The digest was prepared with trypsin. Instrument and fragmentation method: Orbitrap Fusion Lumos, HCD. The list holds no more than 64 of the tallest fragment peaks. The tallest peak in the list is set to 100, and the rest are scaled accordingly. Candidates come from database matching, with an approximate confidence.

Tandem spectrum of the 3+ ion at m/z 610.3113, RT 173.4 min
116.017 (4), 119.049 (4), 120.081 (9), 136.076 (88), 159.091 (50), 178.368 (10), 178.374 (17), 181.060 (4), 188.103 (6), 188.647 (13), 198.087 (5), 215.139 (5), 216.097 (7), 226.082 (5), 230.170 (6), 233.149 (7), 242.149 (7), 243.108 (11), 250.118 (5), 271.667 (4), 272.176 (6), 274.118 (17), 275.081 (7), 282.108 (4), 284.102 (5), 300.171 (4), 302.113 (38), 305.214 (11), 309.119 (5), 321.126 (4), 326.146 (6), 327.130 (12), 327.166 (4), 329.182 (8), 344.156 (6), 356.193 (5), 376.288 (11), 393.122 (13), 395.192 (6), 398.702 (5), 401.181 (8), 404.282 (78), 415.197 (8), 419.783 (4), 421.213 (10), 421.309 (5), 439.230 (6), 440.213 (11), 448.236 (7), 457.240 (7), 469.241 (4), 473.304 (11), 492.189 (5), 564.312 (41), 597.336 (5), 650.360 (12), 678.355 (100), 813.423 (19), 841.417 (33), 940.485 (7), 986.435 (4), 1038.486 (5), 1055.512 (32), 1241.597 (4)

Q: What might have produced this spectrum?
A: (+304.21)-VC(+57.02)NYVDWIQNTI, probability 99%

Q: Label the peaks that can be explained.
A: b3 at 678.355; Y immonium at 136.076; b1 at 404.282; W immonium at 159.091; b2 at 564.312; int DW at 302.113; b4 at 841.417; b6 at 1055.512; a4 at 813.423; int DW-CO at 274.118; a3 at 650.360; int QN at 243.108; a1 at 376.288; tag ion at 305.214; int DWI at 415.197; y3-H2O at 329.182; int VDW at 401.181; int NT at 216.097; y2 at 233.149; b5 at 940.485; int IQ at 242.149; y4-H2O at 457.240; int C(+57.02)N at 275.081; int WI-CO at 272.176; int QNT-H2O at 326.146; int QNT at 344.156; int NT-CO at 188.103; y2-H2O at 215.139; b6-NH3 at 1038.486; int NT-H2O at 198.087; int IQN at 356.193; b7 at 1241.597; int WI at 300.171

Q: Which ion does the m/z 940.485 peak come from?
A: That's b5 at m/z 940.485, in other words the first 5 residues (VCNYV), charge 1+.

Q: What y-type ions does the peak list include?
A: y2.